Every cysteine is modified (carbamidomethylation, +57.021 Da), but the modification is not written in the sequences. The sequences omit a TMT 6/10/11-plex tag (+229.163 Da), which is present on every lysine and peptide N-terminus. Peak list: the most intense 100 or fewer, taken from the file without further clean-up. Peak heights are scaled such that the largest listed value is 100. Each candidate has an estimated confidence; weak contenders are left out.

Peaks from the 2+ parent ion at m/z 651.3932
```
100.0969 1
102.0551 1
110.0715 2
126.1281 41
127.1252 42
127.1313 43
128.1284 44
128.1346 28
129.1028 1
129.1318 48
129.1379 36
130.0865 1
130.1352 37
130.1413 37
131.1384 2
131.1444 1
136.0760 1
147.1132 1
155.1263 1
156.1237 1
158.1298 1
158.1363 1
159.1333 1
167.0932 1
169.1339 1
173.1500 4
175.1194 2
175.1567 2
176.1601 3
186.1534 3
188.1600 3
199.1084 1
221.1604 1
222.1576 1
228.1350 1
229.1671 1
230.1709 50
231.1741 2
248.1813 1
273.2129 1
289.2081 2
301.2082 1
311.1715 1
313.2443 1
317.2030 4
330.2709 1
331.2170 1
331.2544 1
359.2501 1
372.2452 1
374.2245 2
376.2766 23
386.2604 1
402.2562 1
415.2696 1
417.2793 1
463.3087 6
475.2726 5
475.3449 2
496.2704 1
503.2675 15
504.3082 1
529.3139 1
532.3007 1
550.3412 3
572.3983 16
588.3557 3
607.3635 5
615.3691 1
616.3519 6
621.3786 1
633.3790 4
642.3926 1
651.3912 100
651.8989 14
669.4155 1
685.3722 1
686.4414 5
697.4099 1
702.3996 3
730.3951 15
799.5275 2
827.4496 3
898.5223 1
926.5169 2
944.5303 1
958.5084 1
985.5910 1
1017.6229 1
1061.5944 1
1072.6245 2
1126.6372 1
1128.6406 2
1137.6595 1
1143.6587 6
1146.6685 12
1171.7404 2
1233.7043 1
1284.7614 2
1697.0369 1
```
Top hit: SGEINPVK (confidence 99%)
Mods: only the fixed ones
Theoretical neutral mass: 1300.7756 Da
Mass error: -2.9 ppm
Cleavages seen: 7 of 7
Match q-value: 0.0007
Measured neutral mass: 1300.772 Da
Marked peaks: 102.0551 [immonium E]; 126.1281 [reporter]; 127.1252 [reporter]; 127.1313 [reporter]; 128.1284 [reporter]; 128.1346 [reporter]; 129.1318 [reporter]; 129.1379 [reporter]; 130.1352 [reporter]; 130.1413 [reporter]; 131.1384 [reporter]; 131.1444 [reporter]; 228.1350 [internal IN]; 230.1709 [whole tag]; 231.1741 [whole tag 13C]; 289.2081 [a1]; 311.1715 [internal NPV]; 317.2030 [b1]; 359.2501 [y1-NH3]; 374.2245 [b2]; 376.2766 [y1]; 475.2726 [a3]; 475.3449 [y2]; 503.2675 [b3]; 572.3983 [y3]; 588.3557 [a4]; 616.3519 [b4]; 642.3926 [precursor-H2O^2]; 669.4155 [y4-NH3]; 686.4414 [y4]; 702.3996 [a5]; 730.3951 [b5]; 799.5275 [y5]; 827.4496 [b6]; 898.5223 [a7]; 926.5169 [b7]; 985.5910 [y7]

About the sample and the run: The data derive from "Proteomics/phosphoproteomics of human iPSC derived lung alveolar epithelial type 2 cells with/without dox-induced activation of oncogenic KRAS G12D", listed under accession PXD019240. The sample originates from Homo sapiens. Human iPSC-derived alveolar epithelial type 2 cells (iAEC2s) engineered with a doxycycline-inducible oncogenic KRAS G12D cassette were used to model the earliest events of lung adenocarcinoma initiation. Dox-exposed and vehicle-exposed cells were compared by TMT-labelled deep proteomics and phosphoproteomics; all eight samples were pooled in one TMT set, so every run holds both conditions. Proteins were subjected to digestion with trypsin. Source instrument: Q Exactive HF-X. Peaks come from MaxQuant's processed lists, in which most multiply charged fragments are given as 1+.